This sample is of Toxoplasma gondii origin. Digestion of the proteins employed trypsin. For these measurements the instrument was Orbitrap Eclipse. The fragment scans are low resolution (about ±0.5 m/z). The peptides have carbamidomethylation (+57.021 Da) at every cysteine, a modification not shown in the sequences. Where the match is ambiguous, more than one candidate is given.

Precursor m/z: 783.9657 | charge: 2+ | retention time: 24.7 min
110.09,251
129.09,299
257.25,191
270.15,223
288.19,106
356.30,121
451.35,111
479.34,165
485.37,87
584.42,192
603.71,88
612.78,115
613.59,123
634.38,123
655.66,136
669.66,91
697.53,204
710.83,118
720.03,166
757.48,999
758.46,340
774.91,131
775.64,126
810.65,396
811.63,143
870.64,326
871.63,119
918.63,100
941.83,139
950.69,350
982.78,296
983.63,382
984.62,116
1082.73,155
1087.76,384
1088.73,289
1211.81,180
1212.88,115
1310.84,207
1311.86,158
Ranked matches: {"KKVEVLLPGAAQGEK": "99%"}
Mods: none | Share of listed intensity explained: 61% | Backbone bonds with an ion: 7 of 14 | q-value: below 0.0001 | Order taken from the database: P8-K15
Explained peaks: 757.48: y8 | 810.65: b7 | 983.63: y10 | 758.46: y8 iso1 | 870.64: y9 | 129.09: y1-H2O | 1310.84: y13 | 697.53: b6 | 584.42: b5 | 257.25: b2 | 1211.81: y12 | 720.03: y14++ | 1311.86: y13 iso1 | 1082.73: y11 | 811.63: b7 iso1 | 774.91: precursor-H2O++ | 356.30: b3 | 871.63: y9 iso1 | 984.62: y10 iso1 | 1212.88: y12 iso1 | 669.66: a6 | 485.37: b4